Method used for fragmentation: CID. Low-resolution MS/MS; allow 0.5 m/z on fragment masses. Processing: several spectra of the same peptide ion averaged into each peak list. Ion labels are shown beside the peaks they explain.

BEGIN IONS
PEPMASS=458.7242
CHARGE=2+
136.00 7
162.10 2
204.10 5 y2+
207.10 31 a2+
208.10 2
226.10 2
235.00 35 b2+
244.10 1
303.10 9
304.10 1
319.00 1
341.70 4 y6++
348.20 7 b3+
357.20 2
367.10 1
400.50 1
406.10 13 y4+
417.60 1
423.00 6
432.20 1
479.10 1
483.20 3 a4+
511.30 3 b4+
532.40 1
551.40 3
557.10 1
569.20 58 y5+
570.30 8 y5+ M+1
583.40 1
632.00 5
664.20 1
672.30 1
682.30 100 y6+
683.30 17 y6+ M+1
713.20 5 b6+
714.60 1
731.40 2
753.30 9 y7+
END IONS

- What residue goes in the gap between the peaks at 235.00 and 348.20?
  Observed difference: 113.20. Matching residue: leucine or isoleucine (L/I). Residue mass: 113.08.

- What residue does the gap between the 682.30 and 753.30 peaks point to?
  It works out to 71.00, which fits alanine (A) (residue mass 71.04).

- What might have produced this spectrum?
  YAIYSDGK
Match probability: 99%

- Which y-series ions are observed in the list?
  y2, y4, y5, y6 and y7.

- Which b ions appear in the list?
  b2, b3, b4 and b6.